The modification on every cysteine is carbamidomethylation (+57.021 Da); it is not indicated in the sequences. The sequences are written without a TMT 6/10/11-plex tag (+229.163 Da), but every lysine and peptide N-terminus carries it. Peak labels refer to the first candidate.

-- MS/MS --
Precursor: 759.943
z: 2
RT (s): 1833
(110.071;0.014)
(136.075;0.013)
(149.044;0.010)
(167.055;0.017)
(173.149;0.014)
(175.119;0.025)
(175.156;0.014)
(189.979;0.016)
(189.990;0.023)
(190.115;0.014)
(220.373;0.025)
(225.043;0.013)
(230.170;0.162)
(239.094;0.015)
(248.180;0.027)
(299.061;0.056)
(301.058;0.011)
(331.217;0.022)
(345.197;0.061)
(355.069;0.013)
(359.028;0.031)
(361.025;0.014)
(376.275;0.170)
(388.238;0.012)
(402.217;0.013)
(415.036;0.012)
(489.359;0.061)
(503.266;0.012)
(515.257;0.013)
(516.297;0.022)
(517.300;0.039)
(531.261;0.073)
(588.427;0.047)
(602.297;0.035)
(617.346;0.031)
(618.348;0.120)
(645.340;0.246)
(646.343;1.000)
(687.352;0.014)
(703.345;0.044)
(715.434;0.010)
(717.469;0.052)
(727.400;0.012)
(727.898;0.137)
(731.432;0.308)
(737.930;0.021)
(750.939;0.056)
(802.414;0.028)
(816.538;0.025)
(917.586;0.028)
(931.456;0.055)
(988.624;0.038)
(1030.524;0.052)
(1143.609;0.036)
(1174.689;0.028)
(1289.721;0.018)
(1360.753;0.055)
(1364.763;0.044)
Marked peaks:
  376.275 y1
  489.359 y2
  588.427 y3
  717.469 y4
  816.538 y5
  917.586 y6
  988.624 y7
  1174.689 y9
  345.197 b1
  402.217 b2
  531.261 b3
  602.297 b4
  703.345 b5
  802.414 b6
  931.456 b7
  1030.524 b8
  1143.609 b9
  503.266 a3
  750.939 precursor-H2O++
  230.170 cleaved tag
ID: DGEATVEVIK (very high, 99%)
Modifications: only the fixed ones
Calculated mass: 1517.8707 Da
Backbone bonds with an ion: 9 of 9
Residues whose order the peaks leave open: none

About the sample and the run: The sample originates from Oceanidesulfovibrio marinus. Recorded for this sample: run type: fraction series; strain: CS1; material: cells. The peptides come from proteins digested with trypsin. Mass spectrometer: Q Exactive Plus. Fragmentation method: HCD.